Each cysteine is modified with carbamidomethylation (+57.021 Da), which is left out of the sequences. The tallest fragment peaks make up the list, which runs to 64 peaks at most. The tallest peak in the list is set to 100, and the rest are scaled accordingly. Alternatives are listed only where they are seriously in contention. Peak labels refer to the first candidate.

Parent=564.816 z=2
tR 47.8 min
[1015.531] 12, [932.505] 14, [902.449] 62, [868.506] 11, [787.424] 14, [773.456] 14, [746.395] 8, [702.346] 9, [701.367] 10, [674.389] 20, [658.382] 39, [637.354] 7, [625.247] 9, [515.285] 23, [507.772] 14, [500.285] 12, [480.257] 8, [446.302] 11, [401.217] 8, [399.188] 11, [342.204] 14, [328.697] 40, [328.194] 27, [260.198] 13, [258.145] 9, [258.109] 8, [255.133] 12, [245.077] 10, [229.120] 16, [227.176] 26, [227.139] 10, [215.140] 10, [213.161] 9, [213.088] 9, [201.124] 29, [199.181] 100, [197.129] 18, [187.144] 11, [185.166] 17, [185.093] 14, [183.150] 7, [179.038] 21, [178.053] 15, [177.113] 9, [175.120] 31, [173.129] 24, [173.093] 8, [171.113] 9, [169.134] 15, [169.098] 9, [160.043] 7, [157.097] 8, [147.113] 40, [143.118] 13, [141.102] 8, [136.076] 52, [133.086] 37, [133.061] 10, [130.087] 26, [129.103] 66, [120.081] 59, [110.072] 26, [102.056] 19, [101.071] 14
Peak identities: 147.11 y1, 260.20 y2, 446.30 y4, 658.38 y6, 787.42 y7, 902.45 y8, 1015.53 y9, 227.18 b2, 342.20 b3, 129.10 y1-H2O, 130.09 y1-NH3, 199.18 a2, 399.19 PDSV internal, 102.06 imm. E
Putative peptide: LLDEPDSVIK
Est. probability: 0.99
Runners-up: none in contention
Molecular formula: C50H85N11O18; Calculated mass: 1127.6074 Da; Intensity explained: 36%; Backbone bonds with an ion: 7 of 9; Neutral mass: 1127.617 Da

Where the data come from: Proteins were digested with trypsin. Acquisition details: instrument Q Exactive, fragmentation HCD.